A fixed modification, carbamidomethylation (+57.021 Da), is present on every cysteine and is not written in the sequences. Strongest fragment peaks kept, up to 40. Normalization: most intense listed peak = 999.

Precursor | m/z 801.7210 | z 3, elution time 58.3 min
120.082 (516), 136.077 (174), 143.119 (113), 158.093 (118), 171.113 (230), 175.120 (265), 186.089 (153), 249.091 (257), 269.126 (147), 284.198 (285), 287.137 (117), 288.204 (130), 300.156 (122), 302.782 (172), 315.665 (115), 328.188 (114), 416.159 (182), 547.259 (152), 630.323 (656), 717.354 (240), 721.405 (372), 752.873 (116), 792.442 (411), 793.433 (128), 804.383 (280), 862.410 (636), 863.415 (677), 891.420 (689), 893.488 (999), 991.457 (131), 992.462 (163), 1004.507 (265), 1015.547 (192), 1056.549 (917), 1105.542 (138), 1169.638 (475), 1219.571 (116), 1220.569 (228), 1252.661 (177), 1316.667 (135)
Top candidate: ADLPGSSSTFTTSFISSSPSSPSR [90%]
Mods: none | Backbone bonds with an ion: 7 of 23 | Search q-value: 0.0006 | Organism: Rattus norvegicus | Measured neutral mass: 2402.141 Da | Residues the ladder does not order: A1-L3, P4-F14, P19-S23
Assignments:
120.082	Imm-F
158.093	y1-NH3
175.120	y1
300.156	b3
315.665	y6++
630.323	y6
717.354	y7
804.383	y8
891.420	y9
1004.507	y10

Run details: The study covers Mus musculus and Rattus norvegicus. Proteolytic enzyme: trypsin. Dissociation method: HCD.